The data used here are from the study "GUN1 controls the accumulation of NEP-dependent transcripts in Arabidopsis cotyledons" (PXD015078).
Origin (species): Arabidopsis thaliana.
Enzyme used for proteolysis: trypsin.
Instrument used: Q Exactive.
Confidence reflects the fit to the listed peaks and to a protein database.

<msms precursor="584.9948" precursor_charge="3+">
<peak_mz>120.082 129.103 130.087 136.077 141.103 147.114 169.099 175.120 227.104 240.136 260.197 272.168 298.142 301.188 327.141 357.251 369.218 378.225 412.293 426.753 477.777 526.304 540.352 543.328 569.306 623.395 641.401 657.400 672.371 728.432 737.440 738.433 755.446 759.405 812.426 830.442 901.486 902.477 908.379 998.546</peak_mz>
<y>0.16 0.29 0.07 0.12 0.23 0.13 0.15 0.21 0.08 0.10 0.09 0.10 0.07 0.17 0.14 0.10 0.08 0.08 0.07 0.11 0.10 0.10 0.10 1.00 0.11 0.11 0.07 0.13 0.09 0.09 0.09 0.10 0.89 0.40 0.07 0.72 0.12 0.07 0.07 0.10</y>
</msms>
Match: K[+57.0215]IIGATNPAASEPGTIR
How sure: 50%
Competing matches: [+57.0215]-KIIGATNPAASEPGTIR 15%
Peak assignments (best match): b_2-H2O 2+ 141.103, internal-PA 169.099, y_1 175.120, internal-EP 227.104, internal-PAA 240.136, y_5 2+ 272.168, b_7-H2O 2+ 369.218, b_7 2+ 378.225, b_3 412.293, b_8 2+ 426.753, y_5-NH3 526.304, b_5 540.352, y_5 543.328, b_6-H2O 623.395, b_6 641.401, y_6 672.371, b_7-H2O 737.440, b_7 755.446, y_7 759.405, y_8-H2O 812.426, y_8 830.442, y_9 901.486